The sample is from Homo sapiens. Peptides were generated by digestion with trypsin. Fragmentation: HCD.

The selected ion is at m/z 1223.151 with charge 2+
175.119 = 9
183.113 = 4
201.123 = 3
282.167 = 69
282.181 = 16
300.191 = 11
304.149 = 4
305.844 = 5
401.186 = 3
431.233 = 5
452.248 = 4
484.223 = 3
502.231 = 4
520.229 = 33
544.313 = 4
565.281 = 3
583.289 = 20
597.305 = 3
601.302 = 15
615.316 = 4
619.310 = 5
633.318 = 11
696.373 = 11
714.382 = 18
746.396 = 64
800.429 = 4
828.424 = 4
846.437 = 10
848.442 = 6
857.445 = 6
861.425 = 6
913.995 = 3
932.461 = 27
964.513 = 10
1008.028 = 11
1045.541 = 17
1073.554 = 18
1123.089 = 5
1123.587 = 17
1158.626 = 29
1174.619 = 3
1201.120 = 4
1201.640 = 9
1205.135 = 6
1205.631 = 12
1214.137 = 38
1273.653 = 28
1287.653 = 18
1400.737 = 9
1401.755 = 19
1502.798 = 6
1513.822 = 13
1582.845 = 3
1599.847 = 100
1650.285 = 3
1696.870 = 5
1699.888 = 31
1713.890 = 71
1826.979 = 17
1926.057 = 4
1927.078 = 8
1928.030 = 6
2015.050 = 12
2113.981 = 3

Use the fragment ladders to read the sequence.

The 2+ precursor ion, m/z 1223.151, has neutral mass 2444.287 Da.

From a start of water plus a proton (19.018), the y ions read from the C-terminal end:
y1 175.119: +156.101 = R
y? 520.229: +345.110 = an unresolved gap
y? 633.318: +113.089 = L/I
y? 746.396: +113.078 = L/I
y? 861.425: +115.029 = D
y? 932.461: +71.036 = A
y? 1045.541: +113.080 = L/I
y? 1158.626: +113.085 = L/I
y? 1273.653: +115.027 = D
y? 1401.755: +128.102 = K
y? 1502.798: +101.043 = T
y? 1599.847: +97.049 = P
y? 1713.890: +114.043 = N
y? 1826.979: +113.089 = L/I
y? 1928.030: +101.051 = T
y? 2015.050: +87.020 = S
From: last y ion; to: whole peptide (MH+); difference: 430.24 = an unresolved gap

b series, N-terminal residue first, counted from a proton (1.007):
b2 201.123: +200.116 = possibly L/I + S, or T + V
b3 300.191: +99.068 = V
b4 431.233: +131.042 = M
b6 619.310: +188.077 = possibly G + M, or S + T
b8 846.437: +227.127 = possibly A + R, or L/I + N, or Q + V
b? 1287.653: +441.216 = an unresolved gap
b? 1400.737: +113.084 = L/I
b? 1513.822: +113.085 = L/I
b? 1699.888: +186.066 = possibly W, or A + D, or E + G
b? 1926.057: +226.169 = tentatively L/I + L/I

Reading, N- to C-terminus: <200.116>VMSTLNPTKDLLADLL<345.110>R (unresolved stretches are given as masses). Any L could be I.

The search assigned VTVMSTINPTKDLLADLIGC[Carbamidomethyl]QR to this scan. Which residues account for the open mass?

200.116 = VT (calculated 200.116)
345.110 = GC[Carbamidomethyl]Q (calculated 345.111)
Calculated mass 2444.277 Da; observed 2444.287 Da.

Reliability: 99%
Labelled peaks: 1599.85 -> y14, 1713.89 -> y15, 746.40 -> y6, 1214.14 -> p-H2O(2+), 520.23 -> y4, 1699.89 -> b16, 1158.63 -> y10, 1273.65 -> y11, 932.46 -> y8, 1401.76 -> y12, 1073.55 -> y19(2+), 714.38 -> b7-H2O, 1287.65 -> b12, 1826.98 -> y16, 1045.54 -> y9, 282.18 -> b3-H2O, 601.30 -> b6-H2O, 1513.82 -> b14, 2015.05 -> y18, 633.32 -> y5, 300.19 -> b3, 1008.03 -> y18(2+), 846.44 -> b8, 964.51 -> y17(2+), 175.12 -> y1, 1400.74 -> b13, 861.43 -> y7, 848.44 -> y15-H2O(2+), 857.45 -> y15(2+), 1928.03 -> y17, 1502.80 -> y13, 1123.09 -> y20(2+), 1696.87 -> y15-NH3, 431.23 -> b4, 619.31 -> b6, 800.43 -> y14(2+), 183.11 -> b2-H2O, 1926.06 -> b18, 828.42 -> b8-H2O, 914.00 -> y16(2+), 201.12 -> b2